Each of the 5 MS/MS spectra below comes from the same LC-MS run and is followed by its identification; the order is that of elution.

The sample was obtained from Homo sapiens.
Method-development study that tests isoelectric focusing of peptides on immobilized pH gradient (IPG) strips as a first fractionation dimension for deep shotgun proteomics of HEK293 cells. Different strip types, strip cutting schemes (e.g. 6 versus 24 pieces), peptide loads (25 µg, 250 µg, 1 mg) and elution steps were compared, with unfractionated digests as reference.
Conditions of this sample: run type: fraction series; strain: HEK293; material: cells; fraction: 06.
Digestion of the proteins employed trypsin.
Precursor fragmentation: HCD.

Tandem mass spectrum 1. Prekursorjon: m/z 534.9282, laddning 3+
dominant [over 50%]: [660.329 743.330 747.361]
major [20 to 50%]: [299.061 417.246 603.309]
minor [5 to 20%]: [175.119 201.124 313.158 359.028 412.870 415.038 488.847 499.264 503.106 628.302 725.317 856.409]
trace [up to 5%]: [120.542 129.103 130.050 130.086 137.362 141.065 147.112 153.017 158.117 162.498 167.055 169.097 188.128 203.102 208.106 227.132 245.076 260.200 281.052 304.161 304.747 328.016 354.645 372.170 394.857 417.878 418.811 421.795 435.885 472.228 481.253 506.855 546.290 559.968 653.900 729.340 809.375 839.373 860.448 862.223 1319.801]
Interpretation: ERNVEDLSGGELQ(deam)R - 99%
Precursor mass error: -1.1 ppm
Order not fixed by the main ion series: E1-V4
Peaks accounted for: 175.119 is y1, 201.124 is internal LS, 245.076 is internal ED, 304.161 is y2, 372.170 is b6++, 417.246 is y3, 472.228 is b8++, 481.253 is b4-H2O, 499.264 is b4, 546.290 is y4, 603.309 is y5, 628.302 is b5, 660.329 is y6, 725.317 is b6-H2O, 743.330 is b6, 747.361 is y7, 856.409 is b7, 860.448 is y8

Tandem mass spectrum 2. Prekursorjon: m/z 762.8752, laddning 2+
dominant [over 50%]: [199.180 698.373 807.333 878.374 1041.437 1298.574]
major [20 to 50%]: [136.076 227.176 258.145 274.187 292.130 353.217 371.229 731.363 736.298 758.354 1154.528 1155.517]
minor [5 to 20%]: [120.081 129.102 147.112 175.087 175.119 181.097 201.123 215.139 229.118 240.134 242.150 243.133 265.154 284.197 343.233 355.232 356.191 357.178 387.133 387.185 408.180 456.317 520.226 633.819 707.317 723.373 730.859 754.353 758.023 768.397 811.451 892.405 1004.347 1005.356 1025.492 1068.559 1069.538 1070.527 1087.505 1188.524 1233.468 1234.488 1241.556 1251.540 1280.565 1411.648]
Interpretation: ILGSLYAASEDQ(deam)EK - 99%
Precursor mass error: +0.2 ppm
Order not fixed by the main ion series: S9-E10, D11-E13
Peaks accounted for: 129.102 is y1-H2O, 136.076 is imm. Y, 147.112 is y1, 199.180 is a2, 201.123 is internal SL, 227.176 is b2, 258.145 is y2-H2O, 284.197 is b3, 343.233 is a4, 353.217 is b4-H2O, 371.229 is b4, 387.185 is y3-H2O, 520.226 is y4, 736.298 is y6, 754.353 is precursor-NH3++, 807.333 is y7, 878.374 is y8, 1041.437 is y9, 1154.528 is y10, 1241.556 is y11, 1280.565 is y12-H2O, 1298.574 is y12, 1411.648 is y13

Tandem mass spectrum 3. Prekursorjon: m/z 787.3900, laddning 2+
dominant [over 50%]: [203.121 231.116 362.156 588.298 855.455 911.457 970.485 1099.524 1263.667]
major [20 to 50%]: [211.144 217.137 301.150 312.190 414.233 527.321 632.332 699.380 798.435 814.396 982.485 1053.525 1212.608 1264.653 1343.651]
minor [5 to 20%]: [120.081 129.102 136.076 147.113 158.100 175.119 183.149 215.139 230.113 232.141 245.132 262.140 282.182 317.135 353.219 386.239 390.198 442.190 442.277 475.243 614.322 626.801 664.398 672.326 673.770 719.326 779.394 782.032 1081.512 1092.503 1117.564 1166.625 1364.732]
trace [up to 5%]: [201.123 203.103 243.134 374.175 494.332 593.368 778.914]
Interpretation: MVMIQ(deam)DGPLPTGADK - 90%
Precursor mass error: +8.1 ppm
Order not fixed by the main ion series: M1-V2, P8-L9, P10-T11, G12-A13
Peaks accounted for: 129.102 is y1-H2O, 147.113 is y1, 183.149 is internal PL-CO, 203.121 is a2, 211.144 is internal PL, 215.139 is internal IQ(deam)-CO, 217.137 is internal MI-CO, 230.113 is internal TGA, 231.116 is b2, 243.134 is internal IQ(deam), 245.132 is internal MI, 262.140 is y2, 312.190 is internal LPT, 362.156 is b3, 374.175 is internal MIQ(deam), 390.198 is y4, 442.190 is internal PTGAD, 475.243 is b4, 588.298 is y6, 672.326 is y13++, 798.435 is y8, 855.455 is y9, 970.485 is y10, 1081.512 is y11-H2O, 1099.524 is y11, 1212.608 is y12, 1343.651 is y13

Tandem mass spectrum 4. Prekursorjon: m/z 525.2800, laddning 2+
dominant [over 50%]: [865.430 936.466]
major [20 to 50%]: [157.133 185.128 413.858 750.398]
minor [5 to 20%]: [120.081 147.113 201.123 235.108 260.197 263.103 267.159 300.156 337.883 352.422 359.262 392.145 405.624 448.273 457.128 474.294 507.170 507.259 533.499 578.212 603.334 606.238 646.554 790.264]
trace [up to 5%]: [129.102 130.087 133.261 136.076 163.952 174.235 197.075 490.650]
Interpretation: IADFQ(deam)DVLK - 99%
Precursor mass error: +1.3 ppm
Order not fixed by the main ion series: none
Peaks accounted for: 120.081 is imm. F, 129.102 is y1-H2O, 130.087 is y1-NH3, 147.113 is y1, 157.133 is a2, 185.128 is b2, 235.108 is internal DF-CO, 260.197 is y2, 263.103 is internal DF, 300.156 is b3, 359.262 is y3, 392.145 is internal DFQ(deam), 474.294 is y4, 507.170 is internal DFQ(deam)D, 603.334 is y5, 750.398 is y6, 865.430 is y7, 936.466 is y8

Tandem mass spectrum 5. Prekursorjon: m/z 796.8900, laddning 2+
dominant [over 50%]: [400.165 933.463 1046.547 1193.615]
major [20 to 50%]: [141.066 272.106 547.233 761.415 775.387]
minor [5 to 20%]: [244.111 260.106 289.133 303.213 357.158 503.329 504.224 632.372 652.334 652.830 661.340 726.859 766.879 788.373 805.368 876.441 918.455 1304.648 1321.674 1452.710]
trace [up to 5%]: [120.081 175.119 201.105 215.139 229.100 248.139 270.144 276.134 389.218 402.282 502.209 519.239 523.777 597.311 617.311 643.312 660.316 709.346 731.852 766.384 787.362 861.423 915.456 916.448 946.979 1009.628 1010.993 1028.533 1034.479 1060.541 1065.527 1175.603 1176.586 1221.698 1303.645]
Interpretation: (carb)-PMQFLGDEETVRK - 99%
Precursor mass error: -0.6 ppm
Order not fixed by the main ion series: R12-K13
Peaks accounted for: 120.081 is imm. F, 141.066 is b1, 244.111 is a2, 248.139 is internal QF-CO, 260.106 is internal MQ, 272.106 is b2, 276.134 is internal QF, 303.213 is y2, 389.218 is internal QFL, 400.165 is b3, 402.282 is y3, 503.329 is y4, 519.239 is a4, 523.777 is y9++, 547.233 is b4, 597.311 is y10++, 632.372 is y5, 652.334 is y11-H2O++, 652.830 is y11-NH3++, 660.316 is b5, 661.340 is y11++, 726.859 is y12++, 761.415 is y6, 788.373 is precursor-NH3++, 876.441 is y7, 915.456 is y8-H2O, 933.463 is y8, 1028.533 is y9-H2O, 1046.547 is y9, 1175.603 is y10-H2O, 1176.586 is y10-NH3, 1193.615 is y10, 1304.648 is y11-NH3, 1321.674 is y11, 1452.710 is y12